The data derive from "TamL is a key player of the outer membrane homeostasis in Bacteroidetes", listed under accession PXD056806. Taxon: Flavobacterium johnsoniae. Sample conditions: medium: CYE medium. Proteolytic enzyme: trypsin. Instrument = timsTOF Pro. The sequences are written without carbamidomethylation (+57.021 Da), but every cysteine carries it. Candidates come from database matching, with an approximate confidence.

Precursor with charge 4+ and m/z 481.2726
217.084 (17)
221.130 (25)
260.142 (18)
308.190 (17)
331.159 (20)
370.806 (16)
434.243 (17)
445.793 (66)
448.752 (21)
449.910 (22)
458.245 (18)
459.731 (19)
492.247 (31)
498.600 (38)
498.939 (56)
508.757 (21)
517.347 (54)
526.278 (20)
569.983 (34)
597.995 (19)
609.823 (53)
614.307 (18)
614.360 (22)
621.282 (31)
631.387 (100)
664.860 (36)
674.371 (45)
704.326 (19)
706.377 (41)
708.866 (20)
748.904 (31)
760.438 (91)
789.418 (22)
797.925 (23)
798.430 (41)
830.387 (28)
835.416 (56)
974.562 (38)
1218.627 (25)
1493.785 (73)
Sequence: ITITFKDETLENTIKR
Assignment confidence: 99%
Alternatives: none in contention
Modified residues: none
Monoisotopic mass: 1921.0520 Da
Precursor error: +4.8 ppm
Protein: TonB-dependent receptor, plug (Fjoh_1438, A5FJZ8)
Species: Flavobacterium johnsoniae
Neutral mass: 1921.061 Da
Order not shown by the fragments: I1-T2, F5-K6, D7-E8, T9-L10, T13-R16
Peaks accounted for: {"TFKD internal": 492.247, "y12+++": 498.600, "y12+++ iso1": 498.939, "y4": 517.347, "y14+++": 569.983, "y10++": 609.823, "y5-NH3": 614.360, "y5": 631.387, "y11-H2O++": 664.860, "y6": 760.438, "y13-NH3++": 789.418, "y13++": 797.925, "y13++ iso1": 798.430, "y8": 974.562, "y10": 1218.627, "y12": 1493.785}